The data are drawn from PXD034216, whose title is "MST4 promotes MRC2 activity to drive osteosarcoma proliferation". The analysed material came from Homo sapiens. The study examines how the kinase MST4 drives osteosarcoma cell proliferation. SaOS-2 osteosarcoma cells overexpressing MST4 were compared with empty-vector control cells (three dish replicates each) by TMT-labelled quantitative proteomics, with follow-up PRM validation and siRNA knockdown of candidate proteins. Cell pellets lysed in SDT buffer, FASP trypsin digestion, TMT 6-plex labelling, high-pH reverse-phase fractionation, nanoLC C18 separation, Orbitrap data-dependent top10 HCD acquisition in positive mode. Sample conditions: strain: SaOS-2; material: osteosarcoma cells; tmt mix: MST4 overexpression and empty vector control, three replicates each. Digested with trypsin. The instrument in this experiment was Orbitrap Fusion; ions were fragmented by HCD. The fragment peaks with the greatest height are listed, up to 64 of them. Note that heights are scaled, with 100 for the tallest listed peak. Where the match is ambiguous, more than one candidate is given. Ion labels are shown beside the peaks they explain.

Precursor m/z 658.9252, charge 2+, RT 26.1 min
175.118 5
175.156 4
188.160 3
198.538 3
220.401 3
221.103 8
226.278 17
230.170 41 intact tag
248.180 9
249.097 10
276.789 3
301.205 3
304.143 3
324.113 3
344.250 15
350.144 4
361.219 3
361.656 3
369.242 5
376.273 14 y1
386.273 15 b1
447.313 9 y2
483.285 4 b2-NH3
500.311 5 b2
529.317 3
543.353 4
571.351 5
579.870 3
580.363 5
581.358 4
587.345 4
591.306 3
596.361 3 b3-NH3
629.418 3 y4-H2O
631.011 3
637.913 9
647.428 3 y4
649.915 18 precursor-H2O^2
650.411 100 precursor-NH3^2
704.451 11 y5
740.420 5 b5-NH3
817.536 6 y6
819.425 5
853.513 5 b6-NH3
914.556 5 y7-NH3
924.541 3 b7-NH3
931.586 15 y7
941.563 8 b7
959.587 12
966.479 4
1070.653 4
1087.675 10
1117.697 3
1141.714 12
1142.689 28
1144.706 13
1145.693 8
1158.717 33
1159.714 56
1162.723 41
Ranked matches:
1. [TMT6plex]-RNLGSIAK[TMT6plex] 0.99
Modified residues: a TMT 6/10/11-plex tag on the N-terminus and a TMT 6/10/11-plex tag on K8 | Monoisotopic mass: 1315.8342 Da | Share of listed intensity explained: 42% | Cleavages seen: 6 of 7 | Species: Homo sapiens | Measured neutral mass: 1315.836 Da | Order not fixed by the main ion series: S5-I6